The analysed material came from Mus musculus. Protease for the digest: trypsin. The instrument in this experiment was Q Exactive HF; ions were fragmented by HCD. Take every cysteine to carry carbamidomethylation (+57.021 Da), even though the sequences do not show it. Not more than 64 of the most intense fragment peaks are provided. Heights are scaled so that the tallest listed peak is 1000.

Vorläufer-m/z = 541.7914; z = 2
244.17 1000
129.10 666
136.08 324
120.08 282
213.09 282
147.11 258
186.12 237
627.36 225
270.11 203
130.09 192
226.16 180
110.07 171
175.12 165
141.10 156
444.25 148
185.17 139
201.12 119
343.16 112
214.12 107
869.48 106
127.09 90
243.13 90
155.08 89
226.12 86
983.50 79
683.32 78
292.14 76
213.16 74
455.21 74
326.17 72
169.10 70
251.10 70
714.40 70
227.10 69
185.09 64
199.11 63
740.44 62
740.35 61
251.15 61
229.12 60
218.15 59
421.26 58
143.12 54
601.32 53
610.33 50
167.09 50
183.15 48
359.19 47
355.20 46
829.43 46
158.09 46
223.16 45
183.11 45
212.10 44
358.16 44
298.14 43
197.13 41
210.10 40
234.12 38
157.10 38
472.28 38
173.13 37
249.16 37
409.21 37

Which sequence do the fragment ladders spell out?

The 2+ precursor ion, m/z 541.7914, has neutral mass 1081.568 Da.

Beginning at water plus a proton (19.018), read the y ions from the C-terminus:
y1 147.11: +128.09 = K
y2 244.17: +97.06 = P
y3 359.19: +115.02 = D
y4 472.28: +113.09 = L/I
y5 601.32: +129.04 = E
y6 714.40: +113.08 = L/I
y7 829.43: +115.03 = D
y9 983.50: +154.07 = possibly G + P (order not shown)
From the last y ion to the whole peptide (MH+): 99.08 = V

Putting the steps together: V(154.07 Da)DLELDPK. This is not a full sequence. I and L are not distinguished.

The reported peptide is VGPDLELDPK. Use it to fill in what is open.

GP weighs 154.074, for the gap of 154.07.
Its calculated mass is 1081.566 Da, and the precursor gives 1081.568.

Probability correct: 99%
Fragment matches:
244.17: y2
129.10: a2
147.11: y1
270.11: int(GPD)
130.09: y1-NH3
226.16: a3
983.50: y9
683.32: int(PDLELD)
455.21: int(PDLE)
326.17: int(PDL)
714.40: y6
601.32: y5
359.19: y3
829.43: y7
358.16: int(DLE)
157.10: b2
472.28: y4